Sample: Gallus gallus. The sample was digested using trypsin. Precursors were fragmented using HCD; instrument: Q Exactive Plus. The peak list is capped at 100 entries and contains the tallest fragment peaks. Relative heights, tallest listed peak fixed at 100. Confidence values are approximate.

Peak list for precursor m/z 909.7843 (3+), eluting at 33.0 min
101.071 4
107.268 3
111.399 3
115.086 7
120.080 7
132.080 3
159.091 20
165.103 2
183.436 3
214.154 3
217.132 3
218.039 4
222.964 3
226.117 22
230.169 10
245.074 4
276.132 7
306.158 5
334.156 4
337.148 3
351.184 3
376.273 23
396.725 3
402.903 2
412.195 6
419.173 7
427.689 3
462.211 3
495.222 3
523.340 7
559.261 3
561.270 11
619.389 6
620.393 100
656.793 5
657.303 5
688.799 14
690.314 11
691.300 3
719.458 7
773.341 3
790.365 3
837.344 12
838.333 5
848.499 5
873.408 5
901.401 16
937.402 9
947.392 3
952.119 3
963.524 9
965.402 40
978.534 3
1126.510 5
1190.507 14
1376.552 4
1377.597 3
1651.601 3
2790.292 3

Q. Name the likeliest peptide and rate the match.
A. {"(+229.16)-ESDEM(+15.99)QPQWFQLDEVPFK(+229.16)": "confident, 99%"}

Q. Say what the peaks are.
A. 101.071 imm(Q), 120.080 imm(F), 159.091 imm(W), 226.117 internal QP, 230.169 cleaved tag, 245.074 internal DE, 276.132 internal FQ, 376.273 y1, 412.195 internal PQW, 462.211 internal QWF, 523.340 y2, 559.261 internal PQWF, 561.270 b3, 620.393 y3, 690.314 b4, 719.458 y4, 773.341 b5-64, 837.344 b5, 848.499 y5, 901.401 b6-64, 937.402 a6, 947.392 b6-18, 963.524 y6, 965.402 b6, 1126.510 b8-64, 1190.507 b8

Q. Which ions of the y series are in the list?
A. y1, y2, y3, y4, y5 and y6.

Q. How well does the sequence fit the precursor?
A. The deviation from the calculated m/z of 909.7841 is +0.3 ppm.

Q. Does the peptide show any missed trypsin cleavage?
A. It has none.